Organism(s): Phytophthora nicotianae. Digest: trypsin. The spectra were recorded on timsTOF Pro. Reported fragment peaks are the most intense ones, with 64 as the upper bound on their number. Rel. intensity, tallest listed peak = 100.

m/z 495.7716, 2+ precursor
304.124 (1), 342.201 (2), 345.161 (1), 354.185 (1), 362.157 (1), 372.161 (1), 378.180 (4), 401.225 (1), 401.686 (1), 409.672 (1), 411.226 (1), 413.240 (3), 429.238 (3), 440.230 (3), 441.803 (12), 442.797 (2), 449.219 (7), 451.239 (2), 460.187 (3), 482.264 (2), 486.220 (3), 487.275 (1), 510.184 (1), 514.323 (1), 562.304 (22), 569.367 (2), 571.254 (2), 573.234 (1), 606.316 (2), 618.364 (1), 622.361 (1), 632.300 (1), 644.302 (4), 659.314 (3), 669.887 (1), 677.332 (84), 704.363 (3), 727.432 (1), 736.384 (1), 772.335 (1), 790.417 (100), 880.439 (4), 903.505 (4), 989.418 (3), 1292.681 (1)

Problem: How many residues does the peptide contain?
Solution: A total of 9 residues.

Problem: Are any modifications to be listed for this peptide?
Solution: Yes. Present: carbamidomethylation on C7.

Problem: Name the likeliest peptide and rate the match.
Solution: SLLDLAC[Carbamidomethyl]AK - 99%

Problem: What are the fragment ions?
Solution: {"378.180": "y3", "449.219": "y4", "562.304": "y5", "677.332": "y6", "790.417": "y7", "903.505": "y8", "429.238": "b4", "659.314": "y6-H2O", "411.226": "b4-H2O", "342.201": "internal LLD", "345.161": "internal LAC[Carbamidomethyl]", "413.240": "internal LDLA", "460.187": "internal DLAC[Carbamidomethyl]"}

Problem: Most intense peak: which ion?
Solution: The ion y7 gives the peak at m/z 790.417; it corresponds to the last 7 residues (LDLACAK), charge 1+.

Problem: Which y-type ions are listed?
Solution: y3, y4, y5, y6, y7 and y8.

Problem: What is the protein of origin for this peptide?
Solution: E3 ubiquitin ligase complex SCF subunit scon-3 (AM587_10009349, A0A0W8C2R7), residues 130 to 138; number of other genes with the same peptide: 1.

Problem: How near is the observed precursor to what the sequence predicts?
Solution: Theory gives m/z 495.7681; the error is then +7.1 ppm.